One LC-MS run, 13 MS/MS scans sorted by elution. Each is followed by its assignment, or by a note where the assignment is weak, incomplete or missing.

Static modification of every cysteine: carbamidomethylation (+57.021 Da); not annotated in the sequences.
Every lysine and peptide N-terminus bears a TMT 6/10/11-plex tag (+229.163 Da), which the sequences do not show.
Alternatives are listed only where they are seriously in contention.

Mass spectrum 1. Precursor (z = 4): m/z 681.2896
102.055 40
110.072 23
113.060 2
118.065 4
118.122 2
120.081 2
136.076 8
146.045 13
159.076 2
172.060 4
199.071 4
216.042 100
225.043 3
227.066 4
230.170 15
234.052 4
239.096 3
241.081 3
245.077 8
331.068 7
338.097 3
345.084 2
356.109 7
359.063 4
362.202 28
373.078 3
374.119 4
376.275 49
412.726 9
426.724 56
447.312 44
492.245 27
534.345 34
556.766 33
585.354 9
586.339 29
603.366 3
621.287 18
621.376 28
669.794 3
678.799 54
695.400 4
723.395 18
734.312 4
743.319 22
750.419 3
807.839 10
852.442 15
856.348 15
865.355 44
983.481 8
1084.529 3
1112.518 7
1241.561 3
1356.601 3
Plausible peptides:
  GLGEHEMEEDEEDY(ph)ESSAK, probability 0.99
Explained peaks: 102.055 -> immonium E, 110.072 -> immonium H, 136.076 -> immonium Y, 159.076 -> int SA, 216.042 -> immonium Y(ph), 227.066 -> int ED-H2O, 230.170 -> tag ion, 245.077 -> int ED, 331.068 -> int DY(ph)-CO, 345.084 -> int Y(ph)E-CO, 356.109 -> int EED-H2O, 359.063 -> int DY(ph), 362.202 -> b5^2, 373.078 -> int Y(ph)E, 374.119 -> int EED, 376.275 -> y1, 426.724 -> b6^2, 447.312 -> y2, 492.245 -> b7^2, 534.345 -> y3, 556.766 -> b8^2, 586.339 -> b4, 603.366 -> y4-H2O, 621.287 -> b9^2, 621.376 -> y4, 669.794 -> b10-H2O^2, 678.799 -> b10^2, 695.400 -> a5, 723.395 -> b5, 734.312 -> b11-H2O^2, 743.319 -> b11^2, 750.419 -> y5, 807.839 -> b12^2, 852.442 -> b6, 856.348 -> b13-H2O^2, 865.355 -> b13^2, 983.481 -> b7, 1084.529 -> a8, 1112.518 -> b8, 1241.561 -> b9, 1356.601 -> b10

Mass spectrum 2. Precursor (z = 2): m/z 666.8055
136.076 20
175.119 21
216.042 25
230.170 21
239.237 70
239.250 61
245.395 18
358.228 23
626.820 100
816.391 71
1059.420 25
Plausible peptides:
  QEEAEY(ph)VR, probability 0.99
Explained peaks: 136.076 -> immonium Y, 175.119 -> y1, 216.042 -> immonium Y(ph), 230.170 -> tag ion, 358.228 -> b1, 816.391 -> b5, 1059.420 -> b6

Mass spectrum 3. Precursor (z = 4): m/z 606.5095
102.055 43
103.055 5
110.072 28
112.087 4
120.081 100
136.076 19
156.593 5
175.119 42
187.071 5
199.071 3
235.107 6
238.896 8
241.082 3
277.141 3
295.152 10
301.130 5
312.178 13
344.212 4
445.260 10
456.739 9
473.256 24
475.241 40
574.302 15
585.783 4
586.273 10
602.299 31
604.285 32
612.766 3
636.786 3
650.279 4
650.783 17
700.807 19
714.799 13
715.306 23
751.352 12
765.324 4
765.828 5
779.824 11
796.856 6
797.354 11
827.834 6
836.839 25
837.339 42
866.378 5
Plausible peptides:
  GGEEPGRSY(ph)GEEDFEYHR, probability 0.90
  GGEEPGRS(ph)YGEEDFEYHR, probability 0.10
These differ only in where the modification sits.
Explained peaks, taking the likeliest candidate: 102.055 -> immonium E, 110.072 -> immonium H, 112.087 -> immonium R-NH3, 120.081 -> immonium F, 136.076 -> immonium Y, 156.593 -> y2^2, 175.119 -> y1, 187.071 -> int GE, 295.152 -> y2-NH3, 301.130 -> int YH, 312.178 -> y2, 344.212 -> b2, 445.260 -> a3, 456.739 -> b7^2, 473.256 -> b3, 475.241 -> y3, 574.302 -> a4, 586.273 -> y4-H2O, 602.299 -> b4, 604.285 -> y4, 612.766 -> b9-H2O^2, 650.279 -> b10^2, 714.799 -> b11^2, 751.352 -> y5, 827.834 -> b13-H2O^2, 836.839 -> b13^2, 837.339 -> b13^2 13C, 866.378 -> y6

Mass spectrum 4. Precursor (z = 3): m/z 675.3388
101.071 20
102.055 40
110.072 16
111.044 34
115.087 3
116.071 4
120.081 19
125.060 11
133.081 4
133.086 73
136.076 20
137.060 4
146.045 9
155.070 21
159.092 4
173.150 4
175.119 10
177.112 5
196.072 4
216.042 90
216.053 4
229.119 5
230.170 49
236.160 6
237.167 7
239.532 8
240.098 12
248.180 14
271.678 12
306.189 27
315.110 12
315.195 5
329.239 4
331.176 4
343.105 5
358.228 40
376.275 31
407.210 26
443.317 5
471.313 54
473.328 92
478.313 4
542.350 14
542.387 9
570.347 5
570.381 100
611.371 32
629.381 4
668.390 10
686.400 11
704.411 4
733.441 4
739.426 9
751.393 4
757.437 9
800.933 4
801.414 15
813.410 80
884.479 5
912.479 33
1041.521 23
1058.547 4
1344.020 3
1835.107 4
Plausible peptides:
  QLVY(ph)VEQAGSS(ph)PK, probability 0.99
Explained peaks: 101.071 -> immonium Q, 102.055 -> immonium E, 136.076 -> immonium Y, 216.042 -> immonium Y(ph), 229.119 -> int VE, 230.170 -> tag ion, 237.167 -> y2^2, 271.678 -> y3-H3PO4^2, 315.110 -> int VY(ph)-CO, 315.195 -> y4-H3PO4^2, 343.105 -> int VY(ph), 358.228 -> b1, 376.275 -> y1, 443.317 -> a2, 471.313 -> b2, 473.328 -> y2, 542.350 -> y3-H3PO4, 542.387 -> a3, 570.381 -> b3, 629.381 -> y4-H3PO4, 686.400 -> y5-H3PO4, 757.437 -> y6-H3PO4, 813.410 -> b4, 884.479 -> a5, 912.479 -> b5, 1041.521 -> b6

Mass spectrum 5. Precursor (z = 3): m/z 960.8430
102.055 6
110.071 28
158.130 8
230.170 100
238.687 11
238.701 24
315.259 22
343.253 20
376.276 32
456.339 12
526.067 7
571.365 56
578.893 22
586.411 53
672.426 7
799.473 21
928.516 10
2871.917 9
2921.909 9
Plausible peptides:
  LLDIDETEY(ph)HADGGKVPIK, probability 0.75
  LLDIDET(ph)EYHADGGKVPIK, probability 0.15
These differ only in where the modification sits.
Explained peaks, taking the likeliest candidate: 102.055 -> immonium E, 110.071 -> immonium H, 230.170 -> tag ion, 315.259 -> a1, 343.253 -> b1, 376.276 -> y1, 456.339 -> b2, 571.365 -> b3, 578.893 -> y7^2, 586.411 -> y3, 799.473 -> b5, 928.516 -> b6

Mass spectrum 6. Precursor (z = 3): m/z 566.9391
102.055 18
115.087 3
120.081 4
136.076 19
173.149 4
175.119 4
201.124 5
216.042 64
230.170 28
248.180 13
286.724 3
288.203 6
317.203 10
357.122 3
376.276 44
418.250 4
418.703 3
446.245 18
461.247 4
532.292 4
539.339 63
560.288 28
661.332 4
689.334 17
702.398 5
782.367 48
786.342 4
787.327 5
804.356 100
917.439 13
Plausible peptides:
  SENEDIY(ph)YK, probability 0.99
Explained peaks: 102.055 -> immonium E, 136.076 -> immonium Y, 216.042 -> immonium Y(ph), 230.170 -> tag ion, 317.203 -> b1, 357.122 -> int IY(ph), 376.276 -> y1, 418.250 -> a2, 446.245 -> b2, 532.292 -> a3, 539.339 -> y2, 560.288 -> b3, 661.332 -> a4, 689.334 -> b4, 782.367 -> y3, 786.342 -> b5-H2O, 787.327 -> b5-NH3, 804.356 -> b5, 917.439 -> b6

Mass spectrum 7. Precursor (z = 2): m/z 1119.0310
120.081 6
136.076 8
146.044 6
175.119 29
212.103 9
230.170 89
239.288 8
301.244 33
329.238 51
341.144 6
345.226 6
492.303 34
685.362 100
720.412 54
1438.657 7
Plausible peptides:
  VYIDPFTY(ph)EDPNEAVR, probability 0.75
  VYIDPFT(ph)YEDPNEAVR, probability 0.10
These differ only in where the modification sits.
Explained peaks, taking the likeliest candidate: 120.081 -> immonium F, 136.076 -> immonium Y, 175.119 -> y1, 212.103 -> int PN, 230.170 -> tag ion, 301.244 -> a1, 329.238 -> b1, 341.144 -> int PNE, 345.226 -> y3, 492.303 -> b2, 685.362 -> y6, 720.412 -> b4

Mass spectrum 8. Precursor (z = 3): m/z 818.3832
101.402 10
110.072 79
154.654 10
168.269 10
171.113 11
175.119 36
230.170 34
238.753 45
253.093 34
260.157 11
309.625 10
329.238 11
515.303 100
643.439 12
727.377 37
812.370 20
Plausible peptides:
  VADPDHDHTGFLTEY(ph)VATR, probability 0.35
  VADPDHDHTGFLTEYVAT(ph)R, probability 0.10
  VADPDHDHTGFLT(ph)EYVATR, probability 0.10
  VADPDHDHT(ph)GFLTEYVATR, probability 0.05
These differ only in where the modification sits.
Explained peaks, taking the likeliest candidate: 110.072 -> immonium H, 171.113 -> int VA, 175.119 -> y1, 230.170 -> tag ion, 253.093 -> int DH, 329.238 -> b1, 515.303 -> b3, 727.377 -> b5, 812.370 -> precursor-H2O^3

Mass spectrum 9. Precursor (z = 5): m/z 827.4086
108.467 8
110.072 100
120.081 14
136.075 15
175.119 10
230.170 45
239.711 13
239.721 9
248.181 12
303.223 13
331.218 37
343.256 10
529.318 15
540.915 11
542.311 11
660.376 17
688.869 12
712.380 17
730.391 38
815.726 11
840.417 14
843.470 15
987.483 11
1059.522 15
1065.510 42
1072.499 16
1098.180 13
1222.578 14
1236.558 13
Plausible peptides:
  TPNSTLPPAGRPSEEPEPDY(ph)EAIQTLNREEEK, probability 0.50
  TPNSTLPPAGRPSEEPEPDYEAIQT(ph)LNREEEK, probability 0.05
These differ only in where the modification sits.
Explained peaks, taking the likeliest candidate: 136.075 -> immonium Y, 230.170 -> tag ion, 303.223 -> a1, 331.218 -> b1, 542.311 -> b3, 712.380 -> b5-H2O, 730.391 -> b5, 843.470 -> b6, 1072.499 -> y15^2

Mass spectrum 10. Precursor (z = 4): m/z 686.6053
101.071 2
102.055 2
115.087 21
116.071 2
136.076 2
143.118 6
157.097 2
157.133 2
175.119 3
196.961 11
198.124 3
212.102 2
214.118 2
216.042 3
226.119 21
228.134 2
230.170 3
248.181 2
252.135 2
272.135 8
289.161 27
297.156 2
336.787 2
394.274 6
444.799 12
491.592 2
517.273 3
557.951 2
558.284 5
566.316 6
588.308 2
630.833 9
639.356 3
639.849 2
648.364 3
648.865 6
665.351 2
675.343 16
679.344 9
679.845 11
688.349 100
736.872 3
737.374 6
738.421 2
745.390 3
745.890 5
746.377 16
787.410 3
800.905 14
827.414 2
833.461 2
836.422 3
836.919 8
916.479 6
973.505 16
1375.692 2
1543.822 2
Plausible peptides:
  KTVTY(ph)EDPQAVGGLASALDNR, probability 0.99
Explained peaks: 101.071 -> immonium Q, 102.055 -> immonium E, 136.076 -> immonium Y, 157.097 -> int VG, 175.119 -> y1, 198.124 -> int PQ-CO, 214.118 -> int VGG, 216.042 -> immonium Y(ph), 226.119 -> int PQ, 228.134 -> int AVG, 230.170 -> tag ion, 272.135 -> y2-NH3, 289.161 -> y2, 297.156 -> int PQA, 394.274 -> b3^2, 444.799 -> b4^2, 517.273 -> y4, 566.316 -> b5^2, 588.308 -> y5, 630.833 -> b6^2, 675.343 -> y6, 679.344 -> b7-H2O^2, 679.845 -> b7-H2O^2 13C, 688.349 -> b7^2, 736.872 -> b8^2, 746.377 -> y7, 800.905 -> b9^2, 827.414 -> b10-H2O^2, 836.422 -> b10^2, 916.479 -> y9, 973.505 -> y10, 1375.692 -> b7

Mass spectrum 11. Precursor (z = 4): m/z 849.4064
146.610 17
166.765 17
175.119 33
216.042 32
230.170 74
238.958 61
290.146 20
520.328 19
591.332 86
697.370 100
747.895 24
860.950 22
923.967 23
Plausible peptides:
  SQSEYKPDTPQSGLEY(ph)SGIQELEDR, probability 0.55
Explained peaks: 175.119 -> y1, 216.042 -> immonium Y(ph), 230.170 -> tag ion, 290.146 -> y2, 591.332 -> b6^2, 697.370 -> b8^2, 747.895 -> b9^2, 923.967 -> b13-NH3^2

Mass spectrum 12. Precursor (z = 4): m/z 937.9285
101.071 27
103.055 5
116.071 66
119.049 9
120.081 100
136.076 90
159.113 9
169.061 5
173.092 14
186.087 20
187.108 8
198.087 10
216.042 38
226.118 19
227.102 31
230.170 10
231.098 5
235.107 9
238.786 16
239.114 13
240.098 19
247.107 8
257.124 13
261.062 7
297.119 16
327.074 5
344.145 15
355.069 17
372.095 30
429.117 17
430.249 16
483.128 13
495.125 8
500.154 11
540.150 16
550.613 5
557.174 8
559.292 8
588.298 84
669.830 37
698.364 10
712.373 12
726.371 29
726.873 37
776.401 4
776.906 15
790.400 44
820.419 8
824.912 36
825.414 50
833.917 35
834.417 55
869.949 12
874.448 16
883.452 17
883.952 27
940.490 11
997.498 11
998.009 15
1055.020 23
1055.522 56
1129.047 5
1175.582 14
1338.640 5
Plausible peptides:
  AEERPTFDYLQSVLDDFYTATEGQY(ph)QQQP, probability 0.45
  AEERPTFDYLQSVLDDFY(ph)TATEGQYQQQP, probability 0.40
These differ only in where the modification sits.
Explained peaks, taking the likeliest candidate: 101.071 -> immonium Q, 116.071 -> y1, 120.081 -> immonium F, 136.076 -> immonium Y, 159.113 -> int SV-CO, 173.092 -> int TA, 186.087 -> int GQ, 187.108 -> int SV, 216.042 -> immonium Y(ph), 226.118 -> y2-H2O, 227.102 -> y2-NH3, 230.170 -> tag ion, 231.098 -> int TE, 257.124 -> int QQ, 344.145 -> int LDD, 372.095 -> int QY(ph), 429.117 -> int GQY(ph), 430.249 -> b2, 500.154 -> int QY(ph)Q, 557.174 -> int GQY(ph)Q, 559.292 -> b3, 588.298 -> b8^2, 669.830 -> b9^2, 698.364 -> b4-NH3, 726.371 -> b10^2, 726.873 -> b10^2 13C, 790.400 -> b11^2, 824.912 -> b12-H2O^2, 825.414 -> b12-H2O^2 13C, 833.917 -> b12^2, 834.417 -> b12^2 13C, 874.448 -> b13-H2O^2, 883.452 -> b13^2, 883.952 -> b13^2 13C, 997.498 -> b15^2, 1055.020 -> b16^2, 1055.522 -> b16^2 13C, 1175.582 -> b8, 1338.640 -> b9

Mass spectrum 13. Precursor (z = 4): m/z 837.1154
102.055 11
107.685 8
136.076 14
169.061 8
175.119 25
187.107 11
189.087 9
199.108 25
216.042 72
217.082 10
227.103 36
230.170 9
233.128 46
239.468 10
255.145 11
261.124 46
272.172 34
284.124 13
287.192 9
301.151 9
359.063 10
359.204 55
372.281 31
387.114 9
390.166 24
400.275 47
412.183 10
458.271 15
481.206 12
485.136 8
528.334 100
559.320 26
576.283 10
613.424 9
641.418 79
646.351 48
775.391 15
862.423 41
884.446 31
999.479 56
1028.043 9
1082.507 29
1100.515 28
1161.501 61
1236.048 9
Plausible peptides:
  GIQLY(ph)DTPYEPEGQSVDS(ph)DSESTVSPR, probability 0.90
Explained peaks: 102.055 -> immonium E, 136.076 -> immonium Y, 175.119 -> y1, 187.107 -> int SV, 189.087 -> int ST, 199.108 -> int TP, 216.042 -> immonium Y(ph), 217.082 -> int DT, 227.103 -> int EP, 230.170 -> tag ion, 233.128 -> int PY-CO, 255.145 -> y2-NH3, 261.124 -> int PY, 272.172 -> y2, 284.124 -> int PEG, 287.192 -> b1, 359.063 -> int Y(ph)D, 359.204 -> y3, 372.281 -> a2, 390.166 -> int PYE, 400.275 -> b2, 412.183 -> int PEGQ, 458.271 -> y4, 528.334 -> b3, 559.320 -> y5, 613.424 -> a4, 641.418 -> b4, 646.351 -> y6, 775.391 -> y7, 862.423 -> y8, 884.446 -> b5, 999.479 -> b6, 1082.507 -> b7-H2O, 1100.515 -> b7, 1161.501 -> y11-H3PO4

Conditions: Biological source: Homo sapiens. Sample conditions: material: epithelial cells; health: HER2-positive breast cancer; extract: phosphotyrosine immunoprecipitation and IMAC phosphopeptide enrichment. Digest: trypsin. The fragmentation method was HCD, and the measurements were made on Q Exactive.